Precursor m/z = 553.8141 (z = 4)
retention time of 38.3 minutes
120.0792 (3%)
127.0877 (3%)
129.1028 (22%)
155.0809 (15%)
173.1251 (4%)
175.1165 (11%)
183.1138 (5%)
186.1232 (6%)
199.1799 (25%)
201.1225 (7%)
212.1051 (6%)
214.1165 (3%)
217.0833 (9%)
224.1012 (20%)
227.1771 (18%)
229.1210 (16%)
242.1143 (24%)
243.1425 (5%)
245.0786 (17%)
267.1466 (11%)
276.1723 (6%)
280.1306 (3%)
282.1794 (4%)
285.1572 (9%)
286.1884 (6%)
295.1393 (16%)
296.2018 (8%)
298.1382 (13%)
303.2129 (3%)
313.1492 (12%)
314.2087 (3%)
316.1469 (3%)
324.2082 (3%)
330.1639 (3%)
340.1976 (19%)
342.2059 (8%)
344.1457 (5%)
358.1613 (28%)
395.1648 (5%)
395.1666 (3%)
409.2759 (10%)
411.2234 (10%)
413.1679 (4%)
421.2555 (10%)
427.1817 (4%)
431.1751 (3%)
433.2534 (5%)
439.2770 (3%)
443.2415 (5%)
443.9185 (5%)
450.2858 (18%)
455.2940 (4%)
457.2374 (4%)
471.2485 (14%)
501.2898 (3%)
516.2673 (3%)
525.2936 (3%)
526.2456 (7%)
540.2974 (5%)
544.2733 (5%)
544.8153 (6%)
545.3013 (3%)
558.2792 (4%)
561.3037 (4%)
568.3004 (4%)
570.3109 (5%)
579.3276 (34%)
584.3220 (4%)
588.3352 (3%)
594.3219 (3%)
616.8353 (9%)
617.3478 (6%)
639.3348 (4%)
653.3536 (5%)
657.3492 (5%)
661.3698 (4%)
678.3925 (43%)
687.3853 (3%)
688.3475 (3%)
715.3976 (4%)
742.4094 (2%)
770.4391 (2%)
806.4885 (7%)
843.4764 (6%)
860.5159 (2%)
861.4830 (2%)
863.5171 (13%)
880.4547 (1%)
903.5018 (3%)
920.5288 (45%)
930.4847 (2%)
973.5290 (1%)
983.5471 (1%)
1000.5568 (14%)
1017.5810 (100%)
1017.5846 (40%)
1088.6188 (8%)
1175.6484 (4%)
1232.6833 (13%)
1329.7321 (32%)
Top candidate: LILDEVSLPGSAPGGKVEFKR (0.99)
Mods: none; Calculated mass: 2211.2263 Da; Precursor error: +0.4 ppm; Cleavages seen: 17 of 20; Species: Oryctolagus cuniculus
Peak identities:
mz,ion
120.0792,imm(F)
175.1165,y1
199.1799,a2
212.1051,int PGG
224.1012,int PGS-18
227.1771,b2
242.1143,int PGS
286.1884,y2-17
303.2129,y2
313.1492,int PGSA
340.1976,int PGGK
342.2059,int ILD
344.1457,int DEV
358.1613,int LDE
431.1751,int DEVS
433.2534,y3-17
443.9185,y13^3
450.2858,y3
455.2940,b4
471.2485,int ILDE
544.8153,y10^2
561.3037,y4-18
579.3276,y4
584.3220,b5
588.3352,y11^2
616.8353,y12^2
661.3698,y5-17
678.3925,y5
770.4391,b7
806.4885,y6
863.5171,y7
903.5018,y8-17
920.5288,y8
1000.5568,y9-17
1017.5846,y9
1088.6188,y10
1175.6484,y11
1232.6833,y12
1329.7321,y13

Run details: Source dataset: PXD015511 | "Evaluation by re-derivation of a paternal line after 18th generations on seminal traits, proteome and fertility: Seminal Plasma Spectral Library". Organism of origin: Oryctolagus cuniculus. Sample conditions: strain: paternal line R; material: seminal plasma; extract: 1D SDS-PAGE gel slices, in-gel trypsin digest. The digestion used trypsin. These spectra were measured on TripleTOF 5600.